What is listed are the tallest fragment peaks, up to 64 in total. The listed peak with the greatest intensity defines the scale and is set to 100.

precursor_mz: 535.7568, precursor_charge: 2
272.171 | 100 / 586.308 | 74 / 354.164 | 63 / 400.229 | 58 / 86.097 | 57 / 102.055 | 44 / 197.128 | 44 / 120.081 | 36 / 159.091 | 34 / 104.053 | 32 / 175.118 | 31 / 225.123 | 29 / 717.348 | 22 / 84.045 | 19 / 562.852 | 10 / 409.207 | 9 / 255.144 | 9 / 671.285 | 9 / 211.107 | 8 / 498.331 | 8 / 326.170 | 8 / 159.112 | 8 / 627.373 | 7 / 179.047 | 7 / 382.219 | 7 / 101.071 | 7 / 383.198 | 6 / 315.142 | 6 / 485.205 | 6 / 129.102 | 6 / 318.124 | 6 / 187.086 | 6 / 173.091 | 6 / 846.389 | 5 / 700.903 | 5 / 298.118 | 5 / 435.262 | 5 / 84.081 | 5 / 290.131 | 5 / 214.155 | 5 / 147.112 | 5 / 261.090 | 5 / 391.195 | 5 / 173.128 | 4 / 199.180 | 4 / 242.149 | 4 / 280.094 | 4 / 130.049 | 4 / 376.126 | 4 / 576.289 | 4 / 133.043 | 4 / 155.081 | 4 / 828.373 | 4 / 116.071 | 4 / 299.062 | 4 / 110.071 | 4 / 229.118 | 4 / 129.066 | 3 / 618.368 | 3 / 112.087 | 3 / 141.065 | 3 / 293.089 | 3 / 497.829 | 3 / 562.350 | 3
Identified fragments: 84.045 = a1+, 86.097 = immonium L/I, 101.071 = immonium Q, 102.055 = immonium E, 104.053 = immonium M, 112.087 = immonium R-NH3, 159.091 = immonium W, 175.118 = y1+, 197.128 = a2+, 225.123 = b2+, 255.144 = y2-NH3+, 261.090 = internal EM, 272.171 = y2+, 290.131 = internal MW-CO, 315.142 = internal WQ, 318.124 = internal MW, 326.170 = a3+, 354.164 = b3+, 382.219 = y3-H2O+, 383.198 = y3-NH3+, 400.229 = y3+, 485.205 = b4+, 586.308 = y4+, 671.285 = b5+, 717.348 = y5+, 828.373 = y6-H2O+, 846.389 = y6+
Match: (pyro)-QLEMWQPR
Assignment confidence: firm
Formula: C48H71N13O13S | Theoretical neutral mass: 1069.5015 Da | Share of listed intensity explained: 76% | Protein's organism: Homo sapiens | Precursor neutral mass: 1069.499 Da

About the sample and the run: Species of origin: Homo sapiens. Recorded for this sample: strain: K562; treatment: none (nuclear proteome); extract: nuclear extract, FASP digest; method: label-free, SAX fractionation; fraction: SAX pH 11. Digestion: trypsin. Peptide fragmentation: HCD.